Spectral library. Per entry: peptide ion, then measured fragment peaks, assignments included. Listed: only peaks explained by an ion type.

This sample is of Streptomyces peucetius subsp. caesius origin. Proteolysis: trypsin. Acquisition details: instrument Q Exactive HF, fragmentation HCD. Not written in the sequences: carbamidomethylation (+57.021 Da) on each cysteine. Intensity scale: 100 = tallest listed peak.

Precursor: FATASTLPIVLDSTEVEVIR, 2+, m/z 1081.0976
m=173.092 h=4 int(AT), m=175.119 h=4 y(1)
m=183.150 h=4 int(LP-CO), m=191.118 h=2 a(2)
m=211.144 h=4 int(LP), m=219.113 h=4 b(2)
m=302.150 h=10 b(3)-H2O, m=310.212 h=4 int(PIV)
m=320.160 h=5 b(3), m=373.187 h=6 b(4)-H2O
m=387.273 h=5 y(3), m=391.198 h=4 b(4)
m=561.266 h=4 b(6)-H2O, m=615.382 h=3 y(5)
m=674.354 h=5 b(7)-H2O, m=932.509 h=16 y(8)
m=1047.528 h=7 y(9), m=1160.619 h=12 y(10)
m=1259.681 h=9 y(11), m=1372.761 h=2 y(12)
m=1451.795 h=3 y(13)-H2O, m=1469.823 h=100 y(13)
m=1582.904 h=7 y(14), m=1683.942 h=5 y(15)
m=1771.003 h=4 y(16)
Confidence: 0.99

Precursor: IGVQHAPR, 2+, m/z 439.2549
m=70.066 h=50 Imm-P, m=72.081 h=87 Imm-V
m=84.045 h=24 Imm-Q-NH3, m=86.097 h=100 Imm-L/I
m=101.072 h=26 Imm-Q, m=110.072 h=15 Imm-H
m=112.087 h=15 Imm-R-NH3, m=129.103 h=34 int(GV-CO)
m=143.118 h=12 a(2), m=157.096 h=8 int(GV)
m=171.113 h=22 b(2), m=175.119 h=76 y(1)
m=240.638 h=20 y(4)^2, m=272.172 h=19 y(2)
m=296.156 h=22 y(5)-NH3^2, m=343.210 h=40 y(3)
m=374.199 h=9 y(7)-NH3^2, m=381.211 h=10 b(4)-NH3
m=382.712 h=57 y(7)^2, m=480.269 h=61 y(4)
m=608.332 h=28 y(5), m=764.413 h=8 y(7)
Confidence: 0.99

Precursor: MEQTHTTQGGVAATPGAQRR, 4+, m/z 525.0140
m=175.119 h=51 y(1), m=228.133 h=32 int(GVA)
m=233.095 h=51 a(2), m=261.091 h=22 b(2)
m=334.185 h=18 y(6)-NH3^2, m=342.699 h=54 y(6)^2
m=464.259 h=44 y(9)^2, m=542.301 h=26 y(11)^2
m=570.300 h=18 y(17)^3, m=570.818 h=100 y(12)^2
m=634.845 h=23 y(13)^2, m=667.359 h=32 y(6)-NH3
m=684.385 h=20 y(6), m=685.365 h=51 y(14)^2
m=735.891 h=41 y(15)^2
Confidence: 0.99

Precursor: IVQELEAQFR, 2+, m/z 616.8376
m=86.097 h=100 Imm-L/I, m=101.072 h=25 Imm-Q
m=102.056 h=12 Imm-E, m=120.081 h=87 Imm-F
m=158.092 h=8 y(1)-NH3, m=175.120 h=47 y(1)
m=185.165 h=47 a(2), m=213.160 h=14 b(2)
m=228.134 h=8 int(VQ), m=322.188 h=7 y(2)
m=341.220 h=9 b(3), m=450.245 h=9 y(3)
m=501.755 h=19 y(8)-H2O^2, m=521.284 h=23 y(4)
m=650.326 h=22 y(5), m=763.421 h=36 y(6)
m=892.456 h=29 y(7), m=1003.493 h=13 y(8)-NH3
m=1020.507 h=24 y(8)
Confidence: 0.99

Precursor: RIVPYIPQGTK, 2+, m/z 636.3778
m=101.071 h=13 Imm-Q, m=112.087 h=13 Imm-R-NH3
m=129.103 h=58 y(1)-H2O, m=130.086 h=27 y(1)-NH3
m=136.076 h=19 Imm-Y, m=147.113 h=49 y(1)
m=248.160 h=10 y(2), m=283.140 h=22 int(PQG)
m=305.182 h=45 y(3), m=369.261 h=18 b(3)
m=512.285 h=12 y(5)-H2O, m=530.294 h=71 y(5)
m=627.369 h=13 p-H2O^2, m=627.862 h=18 p-NH3^2
m=629.379 h=43 b(5), m=714.466 h=81 a(6)
m=742.462 h=100 b(6), m=885.476 h=11 y(8)-H2O
Confidence: 0.99